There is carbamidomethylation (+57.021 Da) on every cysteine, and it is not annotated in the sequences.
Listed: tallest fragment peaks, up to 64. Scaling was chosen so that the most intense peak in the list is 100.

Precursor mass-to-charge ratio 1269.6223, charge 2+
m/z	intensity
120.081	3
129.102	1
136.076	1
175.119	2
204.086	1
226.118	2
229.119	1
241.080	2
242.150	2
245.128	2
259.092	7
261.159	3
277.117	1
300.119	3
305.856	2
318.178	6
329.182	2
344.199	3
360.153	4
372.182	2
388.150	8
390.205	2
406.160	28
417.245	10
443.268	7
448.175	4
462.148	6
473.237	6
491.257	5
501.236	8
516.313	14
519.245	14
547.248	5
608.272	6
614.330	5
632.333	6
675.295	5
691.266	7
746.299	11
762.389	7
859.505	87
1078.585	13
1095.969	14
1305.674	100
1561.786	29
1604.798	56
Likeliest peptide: EEFLIQSSPSDPDSFPFVVVGNK
Confidence in the match: 99%
Next best: none
Modified residues: none
Calculated mass: 2537.2326 Da
Precursor error: -1.0 ppm
Explained intensity: 73%
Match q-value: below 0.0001
Identified fragments: y2 at 261.159, y3 at 318.178, y4 at 417.245, y5 at 516.313, y8 at 859.505, y12 at 1305.674, y15 at 1604.798, b2 at 259.092, b3 at 406.160, b4 at 519.245, b5 at 632.333, y1-H2O at 129.102, b2-H2O at 241.080, b3-H2O at 388.150, b4-H2O at 501.236, int(IQ) at 242.150, int(FP) at 245.128, int(EF) at 277.117, int(PSD) at 300.119, int(IQS) at 329.182, int(PFV) at 344.199, int(EFL) at 390.205, int(PFVV) at 443.268, imm(F) at 120.081

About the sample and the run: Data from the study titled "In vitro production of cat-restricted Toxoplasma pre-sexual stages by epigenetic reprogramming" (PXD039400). Species listed for the study: Homo sapiens and Toxoplasma gondii RH. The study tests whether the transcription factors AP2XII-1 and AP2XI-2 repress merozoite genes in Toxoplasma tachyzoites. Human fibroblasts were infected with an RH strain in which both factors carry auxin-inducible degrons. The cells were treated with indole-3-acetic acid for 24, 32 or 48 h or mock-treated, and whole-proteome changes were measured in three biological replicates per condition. Sample details: strain: RH AP2XII-1 mAID / AP2XI-2 mAID; material: infected human foreskin fibroblast cells; genotype: AP2XII-1 and AP2XI-2 conditional double knockdown (auxin-inducible degron); treatment: indole-3-acetic acid (AP2 depletion); time: 48 h; medium: DMEM with 10% fetal bovine serum. Protein digestion was performed with trypsin. Data were collected on Q Exactive HF.